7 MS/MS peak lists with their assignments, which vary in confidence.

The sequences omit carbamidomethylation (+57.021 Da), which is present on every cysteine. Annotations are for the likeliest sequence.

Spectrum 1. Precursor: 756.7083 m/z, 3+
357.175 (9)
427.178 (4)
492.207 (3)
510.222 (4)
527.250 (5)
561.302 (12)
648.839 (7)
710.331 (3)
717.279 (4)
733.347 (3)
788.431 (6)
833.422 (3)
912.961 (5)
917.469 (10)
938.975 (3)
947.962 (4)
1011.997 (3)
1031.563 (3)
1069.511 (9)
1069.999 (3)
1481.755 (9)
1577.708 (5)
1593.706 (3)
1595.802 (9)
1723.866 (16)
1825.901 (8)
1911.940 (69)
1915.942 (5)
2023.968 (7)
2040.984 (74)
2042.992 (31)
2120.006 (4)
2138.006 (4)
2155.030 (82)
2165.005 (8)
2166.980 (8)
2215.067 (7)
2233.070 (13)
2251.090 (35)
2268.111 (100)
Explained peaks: 561.30 [y5]; 788.43 [y7 +NI]; 917.47 [y8 +E]; 1481.76 [y12]; 1595.80 [y13 +N]; 1723.87 [y14 +Q]; 912.96 [y15++ +T]; 1911.94 [y16 +S]; 2040.98 [y17 +E]; 2155.03 [y18 +N]; 357.18 [b3 +INE]; 947.96 [y16-NH3++]; 2023.97 [y17-NH3]; 1012.00 [y17-H2O++]; 2138.01 [y18-NH3]; 1069.51 [y18-NH3++]; 427.18 [b4-NH3]; 527.25 [b5-H2O]; 1577.71 [b13-NH3]; 2268.11 [p]
Assignment: INESTQNWHQLENIGN[-17.0265]FIK 0.65 / none of these 0.35
Observed mass: 2267.103 Da

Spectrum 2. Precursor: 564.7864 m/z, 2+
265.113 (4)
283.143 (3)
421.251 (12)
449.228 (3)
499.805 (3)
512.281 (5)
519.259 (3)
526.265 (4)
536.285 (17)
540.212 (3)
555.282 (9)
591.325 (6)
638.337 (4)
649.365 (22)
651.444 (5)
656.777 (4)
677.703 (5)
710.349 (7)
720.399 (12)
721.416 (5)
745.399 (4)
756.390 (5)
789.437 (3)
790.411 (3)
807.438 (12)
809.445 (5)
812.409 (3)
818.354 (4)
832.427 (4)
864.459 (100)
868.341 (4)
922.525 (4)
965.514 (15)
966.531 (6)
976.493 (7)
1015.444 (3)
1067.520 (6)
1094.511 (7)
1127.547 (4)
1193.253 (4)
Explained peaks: 421.25 [y3 +FVR]; 536.29 [y4 +D]; 649.37 [y5 +L]; 720.40 [y6 +A]; 807.44 [y7 +S]; 864.46 [y8 +G]; 965.51 [y9 +T]; 265.11 [b2 +YT]; 519.26 [y4-NH3]; 789.44 [y7-H2O]; 790.41 [y7-NH3]
Assignment: YTGSALDFVR 0.99
Precursor mass error: -2.5 ppm | Bonds covered: 7 of 9 | Protein match: Collagen alpha-3(VI) chain (COL6A3, P12111) | Position in protein: 524-533 | Taxon: Homo sapiens | Observed mass: 1127.558 Da

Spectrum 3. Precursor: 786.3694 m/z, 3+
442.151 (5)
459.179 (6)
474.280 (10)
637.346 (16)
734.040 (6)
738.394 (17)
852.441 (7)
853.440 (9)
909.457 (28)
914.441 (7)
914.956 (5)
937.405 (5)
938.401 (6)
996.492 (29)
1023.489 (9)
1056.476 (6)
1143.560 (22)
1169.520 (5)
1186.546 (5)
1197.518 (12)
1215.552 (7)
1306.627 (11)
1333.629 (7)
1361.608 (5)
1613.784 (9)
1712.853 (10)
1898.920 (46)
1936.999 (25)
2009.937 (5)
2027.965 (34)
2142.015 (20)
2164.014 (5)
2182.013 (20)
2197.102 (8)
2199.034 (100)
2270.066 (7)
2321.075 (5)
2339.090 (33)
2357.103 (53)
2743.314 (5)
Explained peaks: 474.28 [y3 +LWR]; 637.35 [y4 +Y]; 738.39 [y5 +T]; 852.44 [y6 +N]; 909.46 [y7 +G]; 996.49 [y8 +S]; 1143.56 [y9 +F]; 1306.63 [y10 +Y]; 1613.78 [y13 +HGI]; 1712.85 [y14 +V]; 914.44 [y15++ +D]; 1898.92 [y16 +A]; 2027.97 [y17 +E]; 2142.02 [y18 +N]; 2199.03 [y19 +G]; 2270.07 [y20 +A]; 459.18 [b5]; 938.40 [b10]; 1361.61 [b13 +IYF]; 2009.94 [y17-H2O]; 2182.01 [y19-NH3]; 442.15 [b5-NH3]; 1197.52 [b12-NH3]; 2357.10 [p]
Assignment: SAGNEADVHGIYFSGNTYLWR 0.99
Precursor mass error: -0.4 ppm | Bonds covered: 17 of 20 | Protein match: Ceruloplasmin (CP, P00450) | Position in protein: 648-668 | Taxon: Homo sapiens | Observed mass: 2356.086 Da

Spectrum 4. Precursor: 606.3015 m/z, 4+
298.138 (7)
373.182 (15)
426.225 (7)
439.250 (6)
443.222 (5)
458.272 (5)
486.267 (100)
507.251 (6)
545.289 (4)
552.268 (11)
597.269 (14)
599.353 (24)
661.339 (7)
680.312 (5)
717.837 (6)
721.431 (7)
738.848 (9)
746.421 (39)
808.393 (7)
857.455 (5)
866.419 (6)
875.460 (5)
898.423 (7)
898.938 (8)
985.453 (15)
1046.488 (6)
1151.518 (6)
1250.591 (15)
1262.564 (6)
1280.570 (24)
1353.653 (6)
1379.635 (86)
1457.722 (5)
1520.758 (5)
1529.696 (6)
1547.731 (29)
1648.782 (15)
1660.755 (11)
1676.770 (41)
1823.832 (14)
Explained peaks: 373.18 [y3 +DT[-18.0106]R]; 486.27 [y4 +I]; 599.35 [y5 +I]; 746.42 [y6 +F]; 875.46 [y7 +E]; 808.39 [b8]; 552.27 [b11++ +GHT]; 1250.59 [b12 +F]; 1379.64 [b13 +E]; 738.85 [b14++ +P]; 1547.73 [b15 +A]; 1676.77 [b16 +E]; 1823.83 [b17 +F]; 857.46 [y7-H2O]; 661.34 [b7-H2O]; 985.45 [b10-NH3]; 1529.70 [b15-H2O]; 1648.78 [a16]; 298.14 [int(EPA)]
Assignment: VSGQGLHEGHTFEPAEFIIDT[-18.0106]R 0.20 / VSGQGLHEGHTFEPAEFIID[-18.0106]TR 0.20 / none of these 0.60
The site of the modification is ambiguous.
Observed mass: 2421.177 Da

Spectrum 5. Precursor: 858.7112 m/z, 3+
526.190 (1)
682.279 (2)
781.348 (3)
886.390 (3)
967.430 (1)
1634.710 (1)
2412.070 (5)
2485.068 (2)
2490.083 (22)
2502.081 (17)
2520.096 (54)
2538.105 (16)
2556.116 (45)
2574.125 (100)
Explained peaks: no assignments
Assignment: no reliable match
Observed mass: 2573.112 Da

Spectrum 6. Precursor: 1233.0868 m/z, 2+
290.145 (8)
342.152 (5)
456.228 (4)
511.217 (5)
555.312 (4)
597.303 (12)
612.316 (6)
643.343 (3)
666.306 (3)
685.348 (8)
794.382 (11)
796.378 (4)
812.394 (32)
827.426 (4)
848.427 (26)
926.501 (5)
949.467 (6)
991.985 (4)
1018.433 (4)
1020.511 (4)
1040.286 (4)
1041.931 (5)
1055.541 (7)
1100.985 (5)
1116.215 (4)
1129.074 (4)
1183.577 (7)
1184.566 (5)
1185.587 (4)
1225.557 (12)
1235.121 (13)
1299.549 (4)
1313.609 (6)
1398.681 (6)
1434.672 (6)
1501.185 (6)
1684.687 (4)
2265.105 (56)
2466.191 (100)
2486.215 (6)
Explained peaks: 848.43 [y8]; 949.47 [y9 +T]; 1020.51 [y10 +A]; 1183.58 [y11 +Y]; 2265.11 [y22]; 597.30 [b5]; 812.39 [b7 +SQ]; 794.38 [b7-H2O]; 612.32 [int(PWLSQ)]
Assignment: AEPWLSQPASGSAYATPGAYGDIR 0.90
Precursor mass error: -2.8 ppm | Bonds covered: 7 of 23 | Protein match: LEM domain-containing protein 2 (LEMD2, Q8NC56) | Position in protein: 85-108 | Taxon: Homo sapiens | Observed mass: 2464.159 Da

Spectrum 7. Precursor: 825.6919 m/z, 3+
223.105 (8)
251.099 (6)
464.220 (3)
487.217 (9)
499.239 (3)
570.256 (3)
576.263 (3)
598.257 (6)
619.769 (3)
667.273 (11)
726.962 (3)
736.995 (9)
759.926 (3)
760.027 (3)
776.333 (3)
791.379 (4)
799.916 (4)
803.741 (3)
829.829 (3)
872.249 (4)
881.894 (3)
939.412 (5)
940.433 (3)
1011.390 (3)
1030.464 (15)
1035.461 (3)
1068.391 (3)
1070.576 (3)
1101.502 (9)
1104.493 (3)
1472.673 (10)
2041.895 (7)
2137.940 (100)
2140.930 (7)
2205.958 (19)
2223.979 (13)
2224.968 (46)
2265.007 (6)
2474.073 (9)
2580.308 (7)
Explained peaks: 487.22 [y8++]; 1030.46 [y9 +G]; 1101.50 [y10 +A]; 881.89 [y15++]; 939.41 [y16++ +D]; 2137.94 [y18 +PY]; 2224.97 [y19 +S]; 251.10 [b2 +SY]; 598.26 [b5 +SPY]; 223.11 [a2]; 570.26 [a5]; 499.24 [int(QPCL)]; 667.27 [int(PYDYQ)]
Assignment: SYSPYDYQPCLAGPN[+0.9840]QDFHSK 0.55 / SYSPYDYQPCLAGPNQ[+0.9840]DFHSK 0.20 / none of these 0.25
The site of the modification is ambiguous.
Observed mass: 2474.054 Da

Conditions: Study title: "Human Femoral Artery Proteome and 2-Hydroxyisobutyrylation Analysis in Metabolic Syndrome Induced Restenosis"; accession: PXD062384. The specimen is from Homo sapiens. For digestion, trypsin was used. What were the spectra measured on? timsTOF Pro. The peak lists were processed by MaxQuant, which moves fragments of known charge to their 1+ m/z.